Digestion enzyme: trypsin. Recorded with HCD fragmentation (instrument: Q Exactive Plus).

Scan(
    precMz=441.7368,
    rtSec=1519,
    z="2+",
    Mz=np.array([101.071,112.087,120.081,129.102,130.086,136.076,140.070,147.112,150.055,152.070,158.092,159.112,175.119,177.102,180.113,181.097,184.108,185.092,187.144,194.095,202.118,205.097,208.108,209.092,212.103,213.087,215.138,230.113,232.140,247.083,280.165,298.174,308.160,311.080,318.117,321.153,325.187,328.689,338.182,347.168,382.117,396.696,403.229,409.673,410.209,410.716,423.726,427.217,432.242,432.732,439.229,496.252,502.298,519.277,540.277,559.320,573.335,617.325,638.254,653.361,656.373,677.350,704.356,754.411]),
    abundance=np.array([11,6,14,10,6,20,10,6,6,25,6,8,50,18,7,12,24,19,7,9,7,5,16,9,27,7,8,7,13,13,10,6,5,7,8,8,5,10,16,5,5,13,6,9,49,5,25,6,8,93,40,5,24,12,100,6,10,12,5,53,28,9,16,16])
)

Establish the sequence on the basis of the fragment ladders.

Precursor neutral mass is 881.459 Da (m/z 441.7368, charge state 2+).

From the C-terminus, the y series, with water plus one proton (19.018) as its origin:
y1 175.119: +156.101 = R
y2 338.182: +163.063 = Y
y3 439.229: +101.047 = T
y4 540.277: +101.048 = T
y5 653.361: +113.084 = L/I
y6 754.411: +101.050 = T
Whole peptide (MH+) minus the last y ion: 128.06 = Q

The matching peptide is QTITTYR; 881.461 Da is its calculated mass. Note that the steps do not separate L from I.

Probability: 99%
Explained peaks:
| m/z | ion |
|---|---|
| 101.071 | a1 |
| 112.087 | R-17 immonium |
| 136.076 | Y immonium |
| 158.092 | y1-17 |
| 175.119 | y1 |
| 187.144 | TI-28 internal |
| 202.118 | a2 |
| 212.103 | b2-18 |
| 213.087 | b2-17 |
| 215.138 | TI internal |
| 230.113 | b2 |
| 321.153 | y2-17 |
| 325.187 | b3-18 |
| 338.182 | y2 |
| 427.217 | b4-17 |
| 432.732 | precursor-18^2 |
| 439.229 | y3 |
| 540.277 | y4 |
| 653.361 | y5 |
| 754.411 | y6 |